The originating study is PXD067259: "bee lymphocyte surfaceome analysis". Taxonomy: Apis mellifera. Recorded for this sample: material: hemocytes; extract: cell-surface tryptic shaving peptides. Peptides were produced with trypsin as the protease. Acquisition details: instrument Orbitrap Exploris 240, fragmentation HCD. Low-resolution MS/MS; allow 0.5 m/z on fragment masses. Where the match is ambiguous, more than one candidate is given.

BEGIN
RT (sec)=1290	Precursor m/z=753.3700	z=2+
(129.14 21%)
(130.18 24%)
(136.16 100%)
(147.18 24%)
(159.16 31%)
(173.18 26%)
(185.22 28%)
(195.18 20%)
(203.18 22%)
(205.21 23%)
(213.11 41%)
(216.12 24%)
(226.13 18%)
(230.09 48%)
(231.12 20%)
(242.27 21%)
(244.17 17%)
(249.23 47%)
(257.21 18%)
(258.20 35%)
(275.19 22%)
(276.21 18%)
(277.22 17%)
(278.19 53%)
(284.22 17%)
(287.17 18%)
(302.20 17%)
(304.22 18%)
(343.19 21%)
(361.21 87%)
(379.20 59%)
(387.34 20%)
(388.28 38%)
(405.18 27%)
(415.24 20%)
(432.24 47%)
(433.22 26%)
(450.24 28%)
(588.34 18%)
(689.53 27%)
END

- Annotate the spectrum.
  129.14 is y1-H2O | 130.18 is y1-NH3 | 147.18 is y1 | 203.18 is a2 | 213.11 is b2-H2O | 257.21 is y2-H2O | 275.19 is y2 | 388.28 is y3 | 588.34 is y5 | 689.53 is y6

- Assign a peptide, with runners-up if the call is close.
  ETENDDLTTVIQK - near certain